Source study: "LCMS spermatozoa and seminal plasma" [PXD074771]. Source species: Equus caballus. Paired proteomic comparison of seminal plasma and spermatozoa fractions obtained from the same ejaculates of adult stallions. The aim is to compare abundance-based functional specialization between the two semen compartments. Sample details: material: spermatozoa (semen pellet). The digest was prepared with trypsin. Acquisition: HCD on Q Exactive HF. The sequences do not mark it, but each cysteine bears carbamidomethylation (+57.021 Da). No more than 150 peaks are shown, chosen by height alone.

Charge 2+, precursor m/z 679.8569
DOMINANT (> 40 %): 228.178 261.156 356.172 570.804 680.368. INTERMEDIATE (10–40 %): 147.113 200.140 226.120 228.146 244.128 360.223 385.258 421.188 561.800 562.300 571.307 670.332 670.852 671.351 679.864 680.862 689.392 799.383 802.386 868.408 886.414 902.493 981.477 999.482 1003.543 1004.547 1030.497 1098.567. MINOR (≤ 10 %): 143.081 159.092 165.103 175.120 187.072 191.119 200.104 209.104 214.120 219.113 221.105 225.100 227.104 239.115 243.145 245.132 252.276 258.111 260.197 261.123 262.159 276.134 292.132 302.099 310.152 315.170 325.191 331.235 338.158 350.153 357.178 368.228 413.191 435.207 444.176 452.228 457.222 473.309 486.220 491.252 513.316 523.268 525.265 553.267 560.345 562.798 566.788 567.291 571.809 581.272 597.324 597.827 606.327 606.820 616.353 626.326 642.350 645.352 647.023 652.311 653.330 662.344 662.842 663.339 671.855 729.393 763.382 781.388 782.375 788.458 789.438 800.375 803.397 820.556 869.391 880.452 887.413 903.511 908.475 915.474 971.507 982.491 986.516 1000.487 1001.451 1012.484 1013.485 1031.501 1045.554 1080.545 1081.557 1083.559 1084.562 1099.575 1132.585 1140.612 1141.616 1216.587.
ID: FAHTNVESLVNK (confidence 99%)
Formula: C60H95N17O19 | Monoisotopic mass: 1357.6990 Da | Observed mass: 1357.699 Da | Order not fixed by the main ion series: none
What each peak is: 147.113: y1 +K, 261.156: y2 +N, 360.223: y3 +V, 473.309: y4 +L, 560.345: y5 +S, 689.392: y6 +E, 788.458: y7 +V, 902.493: y8 +N, 1003.543: y9 +T, 1140.612: y10 +H, 570.804: y10^2, 606.327: y11^2 +A, 219.113: b2 +FA, 356.172: b3 +H, 457.222: b4 +T, 670.332: b6 +NV, 799.383: b7 +E, 886.414: b8 +S, 999.482: b9 +L, 1098.567: b10 +V, 243.145: y2-H2O, 244.128: y2-NH3, 986.516: y9-NH3, 561.800: y10-H2O^2, 597.324: y11-H2O^2, 338.158: b3-H2O, 652.311: b6-H2O, 868.408: b8-H2O, 869.391: b8-NH3, 981.477: b9-H2O, 491.252: b9-H2O^2, 1080.545: b10-H2O, 191.119: a2, 670.852: precursor-H2O^2, 209.104: internal AH, 214.120: internal NV, 221.105: internal HT-H2O, 239.115: internal HT, 310.152: internal AHT, 315.170: internal TNV, 452.228: internal HTNV, 245.132: y2-NH3 M+1, 262.159: y2 M+1, 357.178: b3 M+1, 562.300: y10-H2O^2 M+1, 562.798: y10-H2O^2 M+2, 571.307: y10^2 M+1, 571.809: y10^2 M+2, 597.827: y11-H2O^2 M+1, 671.351: precursor-H2O^2 M+1, 671.855: precursor-H2O^2 M+2, 887.413: b8 M+1, 1000.487: b9 M+1, 1004.547: y9 M+1, 1081.557: b10-H2O M+1, 1099.575: b10 M+1, 1141.616: y10 M+1